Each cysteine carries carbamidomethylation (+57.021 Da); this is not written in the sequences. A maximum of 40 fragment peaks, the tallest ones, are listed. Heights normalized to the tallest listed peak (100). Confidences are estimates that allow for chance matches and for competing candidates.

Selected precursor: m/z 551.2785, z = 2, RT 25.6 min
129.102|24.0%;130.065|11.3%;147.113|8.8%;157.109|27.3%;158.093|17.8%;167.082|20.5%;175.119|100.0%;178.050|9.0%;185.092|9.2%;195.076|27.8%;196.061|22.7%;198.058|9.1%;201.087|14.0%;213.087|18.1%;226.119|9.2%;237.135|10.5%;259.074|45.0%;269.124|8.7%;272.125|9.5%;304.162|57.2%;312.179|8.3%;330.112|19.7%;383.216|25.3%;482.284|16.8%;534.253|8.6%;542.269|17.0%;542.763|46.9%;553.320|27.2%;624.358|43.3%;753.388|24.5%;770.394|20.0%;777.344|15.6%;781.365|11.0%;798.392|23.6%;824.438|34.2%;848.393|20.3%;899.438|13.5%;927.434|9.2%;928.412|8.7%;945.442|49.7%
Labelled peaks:
m/z 157.109: y1-18
m/z 158.093: y1-17
m/z 175.119: y1
m/z 226.119: int PAG
m/z 237.135: b2-17
m/z 304.162: y2
m/z 534.253: y4
m/z 542.269: p-18^2
m/z 542.763: p-17^2
m/z 770.394: a7
m/z 781.365: b7-17
m/z 798.392: b7
m/z 848.393: y7
m/z 899.438: a8
m/z 927.434: b8
m/z 928.412: y8-17
m/z 945.442: y8
Possible sequences: {"RPAGWTEER": 0.99}
Modifications: none | Elemental formula: C47H72N16O15 | Explained intensity: 50% | Bond coverage: 5 of 8 | Protein: Trypsin domain/PDZ domain protein (TDE_1343, Q73N13) | Position in protein: 85-93 | Measured neutral mass: 1100.542 Da | Order not shown by the fragments: A3-W5, T6-E7

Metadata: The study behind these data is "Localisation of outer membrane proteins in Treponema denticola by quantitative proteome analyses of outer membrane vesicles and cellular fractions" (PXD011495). The origin of the sample is Treponema denticola ATCC 35405. Sample details: strain: ATCC 35405. The proteins were cleaved with trypsin. Precursors were fragmented using HCD; instrument: Q Exactive.